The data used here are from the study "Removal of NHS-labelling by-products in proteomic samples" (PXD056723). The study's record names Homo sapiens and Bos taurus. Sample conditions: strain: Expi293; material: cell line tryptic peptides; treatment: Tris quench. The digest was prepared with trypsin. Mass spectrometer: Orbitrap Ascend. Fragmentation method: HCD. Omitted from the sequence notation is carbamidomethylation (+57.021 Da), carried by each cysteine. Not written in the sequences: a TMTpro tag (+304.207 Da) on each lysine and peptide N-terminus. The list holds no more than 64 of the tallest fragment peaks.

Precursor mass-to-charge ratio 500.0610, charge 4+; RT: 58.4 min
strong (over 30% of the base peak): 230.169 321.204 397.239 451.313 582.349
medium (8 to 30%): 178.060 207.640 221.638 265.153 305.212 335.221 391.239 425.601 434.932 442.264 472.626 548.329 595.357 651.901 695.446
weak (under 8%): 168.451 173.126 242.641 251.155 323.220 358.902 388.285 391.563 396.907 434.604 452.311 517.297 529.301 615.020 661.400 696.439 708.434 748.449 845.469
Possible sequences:
1. HSLKDILMK - 99%
Modified residues: only the fixed ones
Elemental formula: C72[13C]21H160N16[15N]6O22S
Monoisotopic mass: 1996.2325 Da
Precursor error: -8.8 ppm
Backbone bonds with an ion: 7 of 8
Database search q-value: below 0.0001
Measured neutral mass: 1996.215 Da
Fragment assignments:
ion	m/z
b1++	221.64
b2++	265.15
whole tag	305.21
b4+++	358.90
b5+++	397.24
b6+++	434.93
b1	442.26
y1	451.31
b7+++	472.63
b2	529.30
int. KD	548.33
y2	582.35
b5++	595.36
b6++	651.90
y3	695.45
b7++	708.43
int. SLKD	748.45